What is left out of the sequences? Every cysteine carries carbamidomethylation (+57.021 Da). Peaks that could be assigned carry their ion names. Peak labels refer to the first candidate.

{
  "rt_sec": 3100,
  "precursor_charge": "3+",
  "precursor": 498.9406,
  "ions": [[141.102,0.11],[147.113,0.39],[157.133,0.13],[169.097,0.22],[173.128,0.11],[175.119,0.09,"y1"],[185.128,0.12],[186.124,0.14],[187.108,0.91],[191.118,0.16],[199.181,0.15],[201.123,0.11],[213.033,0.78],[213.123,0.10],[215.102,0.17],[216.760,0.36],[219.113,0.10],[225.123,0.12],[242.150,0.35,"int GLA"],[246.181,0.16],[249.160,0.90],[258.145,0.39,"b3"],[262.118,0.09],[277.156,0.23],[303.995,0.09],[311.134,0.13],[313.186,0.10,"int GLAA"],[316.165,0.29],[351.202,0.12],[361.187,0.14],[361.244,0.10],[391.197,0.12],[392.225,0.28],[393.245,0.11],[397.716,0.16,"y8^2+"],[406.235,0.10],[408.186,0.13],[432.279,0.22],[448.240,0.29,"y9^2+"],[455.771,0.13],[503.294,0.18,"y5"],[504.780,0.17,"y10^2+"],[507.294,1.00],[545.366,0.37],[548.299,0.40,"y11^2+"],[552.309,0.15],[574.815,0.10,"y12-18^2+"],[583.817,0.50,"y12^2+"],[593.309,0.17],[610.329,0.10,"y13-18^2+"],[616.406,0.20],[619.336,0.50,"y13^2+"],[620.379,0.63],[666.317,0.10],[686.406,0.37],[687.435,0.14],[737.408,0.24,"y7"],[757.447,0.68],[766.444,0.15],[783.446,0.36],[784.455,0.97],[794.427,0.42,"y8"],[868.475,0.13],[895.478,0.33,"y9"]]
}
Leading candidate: SGLAASLTGPHSIAGR 99%
Modified residues: none
Molecular formula: C63H107N21O21
Calculated mass: 1493.7950 Da
Mass error: +3.3 ppm
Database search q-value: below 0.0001
From protein: Superoxide dismutase [Cu-Zn] (SOD3, A0AAA9TFG3)

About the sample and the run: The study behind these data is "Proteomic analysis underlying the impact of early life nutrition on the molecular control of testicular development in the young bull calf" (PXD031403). The sample was prepared from Bos taurus. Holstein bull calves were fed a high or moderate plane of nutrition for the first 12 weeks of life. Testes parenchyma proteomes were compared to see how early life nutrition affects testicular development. Recorded for this sample: material: testes parenchyma. Digest: trypsin. The measurements used Q Exactive as the mass spectrometer and HCD for fragmentation.